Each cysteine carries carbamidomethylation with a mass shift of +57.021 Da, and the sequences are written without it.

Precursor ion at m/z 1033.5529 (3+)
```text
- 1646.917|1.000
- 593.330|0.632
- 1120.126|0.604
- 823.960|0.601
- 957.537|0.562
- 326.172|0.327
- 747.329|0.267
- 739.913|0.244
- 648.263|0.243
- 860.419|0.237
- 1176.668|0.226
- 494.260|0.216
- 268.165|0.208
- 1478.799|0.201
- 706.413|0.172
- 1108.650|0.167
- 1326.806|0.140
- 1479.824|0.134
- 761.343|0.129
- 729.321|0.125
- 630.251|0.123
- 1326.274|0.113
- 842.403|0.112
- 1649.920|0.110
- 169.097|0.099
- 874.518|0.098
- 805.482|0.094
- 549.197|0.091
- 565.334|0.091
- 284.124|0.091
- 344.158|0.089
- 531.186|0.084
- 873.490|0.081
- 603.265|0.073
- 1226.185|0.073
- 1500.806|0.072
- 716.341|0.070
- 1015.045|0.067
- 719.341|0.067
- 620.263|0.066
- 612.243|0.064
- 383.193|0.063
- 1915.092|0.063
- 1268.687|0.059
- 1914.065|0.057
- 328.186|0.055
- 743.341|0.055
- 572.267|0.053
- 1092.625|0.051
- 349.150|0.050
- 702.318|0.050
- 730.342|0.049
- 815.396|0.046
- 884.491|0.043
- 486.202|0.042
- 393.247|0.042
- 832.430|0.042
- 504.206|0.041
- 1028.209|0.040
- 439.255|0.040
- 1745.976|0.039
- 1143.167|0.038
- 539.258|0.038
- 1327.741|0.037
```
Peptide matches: {"GSSGMEVVLPLDPAVPAPLCPHGPTLLFVK": "90%"}
Modifications: only the fixed ones; Error: +0.8 ppm; Explained intensity: 76%; Bonds covered: 12 of 29; Source protein: rRNA N(6)-adenosine-methyltransferase ZCCHC4 (ZCCHC4, Q9H5U6)
Peak identities:
y3 393.247
y10 1108.650
y11 1268.687
y13 1478.799
y13++ 739.913
y15 1646.917
y15++ 823.960
y16 1745.976
y16++ 873.490
y18 1914.065
y18++ 957.537
y19++ 1015.045
y21++ 1120.126
y22++ 1176.668
y23++ 1226.185
b6 549.197
b7 648.263
b8 747.329
b9 860.419
b6-H2O 531.186
b7-H2O 630.251
b8-H2O 729.321
b9-H2O 842.403
a8 719.341
int PA 169.097
int PAV 268.165
int DPA 284.124
int PLD 326.172
int EVV 328.186
int DPAV 383.193
int LPLD 439.255
int PLDPA 494.260
int PLDPAV 593.330

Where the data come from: The sample was sourced from Homo sapiens. Recorded for this sample: material: cell lysate affinity pull-down. Proteins were digested with trypsin. Instrument: Q Exactive Plus, HCD.